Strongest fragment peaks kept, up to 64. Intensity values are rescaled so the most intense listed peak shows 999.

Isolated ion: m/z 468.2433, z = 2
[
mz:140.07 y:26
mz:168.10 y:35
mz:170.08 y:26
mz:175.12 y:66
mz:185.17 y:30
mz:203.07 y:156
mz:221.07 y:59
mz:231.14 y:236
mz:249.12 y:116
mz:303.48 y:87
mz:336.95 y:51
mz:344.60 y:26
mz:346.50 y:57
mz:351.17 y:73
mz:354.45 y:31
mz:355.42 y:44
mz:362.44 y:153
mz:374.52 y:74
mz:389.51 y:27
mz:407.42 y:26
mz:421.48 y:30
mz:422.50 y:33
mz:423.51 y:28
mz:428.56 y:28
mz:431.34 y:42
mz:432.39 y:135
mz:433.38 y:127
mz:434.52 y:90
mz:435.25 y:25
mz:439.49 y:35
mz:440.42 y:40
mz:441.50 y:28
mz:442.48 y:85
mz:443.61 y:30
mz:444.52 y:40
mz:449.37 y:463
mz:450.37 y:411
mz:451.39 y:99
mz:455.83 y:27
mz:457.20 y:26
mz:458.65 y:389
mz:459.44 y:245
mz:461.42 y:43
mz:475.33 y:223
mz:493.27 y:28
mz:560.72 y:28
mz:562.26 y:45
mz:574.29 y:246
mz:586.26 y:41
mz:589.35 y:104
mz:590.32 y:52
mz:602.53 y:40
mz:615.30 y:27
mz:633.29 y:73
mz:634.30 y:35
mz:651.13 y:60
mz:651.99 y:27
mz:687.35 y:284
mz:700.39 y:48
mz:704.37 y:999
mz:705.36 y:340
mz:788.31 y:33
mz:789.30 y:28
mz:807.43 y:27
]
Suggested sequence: VC[+45.9877]IVTAGAR, probability 99%
Mods: methylthio (MMTS) blocking on C2 | Molecular formula: C38H70N12O11S2 | Mass error: -0.8 ppm | Explained intensity: 26% | Bond coverage: 6 of 8 | Organism: Bemisia tabaci | Measured neutral mass: 934.472 Da | Stretches of unproven order: V1-C2, G7-A8
Matched peaks: 175.12 = y1, 221.07 = a2, 231.14 = b2-H2O, 249.12 = b2, 303.48 = y3, 362.44 = b3, 457.20 = y5-H2O, 461.42 = b4, 475.33 = y5, 562.26 = b5, 574.29 = y6, 615.30 = b6-H2O, 633.29 = b6, 634.30 = b6 13C, 687.35 = y7

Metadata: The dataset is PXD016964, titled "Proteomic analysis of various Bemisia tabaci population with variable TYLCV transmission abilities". Biological source: Bemisia tabaci. Peptides were generated by digestion with trypsin. The peptides were measured on LTQ Orbitrap Velos. Fragment tolerance: 0.5 m/z.